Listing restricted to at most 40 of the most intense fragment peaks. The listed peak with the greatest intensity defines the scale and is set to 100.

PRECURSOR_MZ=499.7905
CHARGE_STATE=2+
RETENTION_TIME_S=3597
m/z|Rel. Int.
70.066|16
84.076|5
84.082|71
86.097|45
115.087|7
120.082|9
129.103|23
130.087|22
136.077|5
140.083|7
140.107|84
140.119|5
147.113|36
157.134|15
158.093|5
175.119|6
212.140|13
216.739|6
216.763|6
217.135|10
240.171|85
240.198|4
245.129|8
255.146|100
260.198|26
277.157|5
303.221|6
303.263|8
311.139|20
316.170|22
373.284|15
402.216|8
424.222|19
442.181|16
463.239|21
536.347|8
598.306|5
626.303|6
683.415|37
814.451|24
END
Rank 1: K[Propionyl]MFYLLK
Certainty: strong, 90%
PTMs: propionylation on K1
Share of listed intensity explained: 51%
Cleavages seen: 6 of 6
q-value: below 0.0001
From protein: Golgi-resident adenosine 3',5'-bisphosphate 3'-phosphatase (BPNT2, Q9NX62)
Organism: Homo sapiens
Measured neutral mass: 997.566 Da
Marked peaks: 84.082 (immonium K-NH3), 86.097 (immonium L/I), 120.082 (immonium F), 129.103 (y1-H2O), 130.087 (y1-NH3), 136.077 (immonium Y), 147.113 (y1), 157.134 (a1), 260.198 (y2), 316.170 (b2), 373.284 (y3), 424.222 (int. FYL), 442.181 (int. MFY), 463.239 (b3), 536.347 (y4), 598.306 (a4), 626.303 (b4), 683.415 (y5), 814.451 (y6)

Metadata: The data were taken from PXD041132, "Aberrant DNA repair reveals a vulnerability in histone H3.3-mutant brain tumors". The biological material was derived from Homo sapiens. Sample conditions: strain: U2OS; material: cells (histone gel bands from total extract). Cleaved with trypsin. Acquisition details: instrument Q Exactive HF, fragmentation HCD.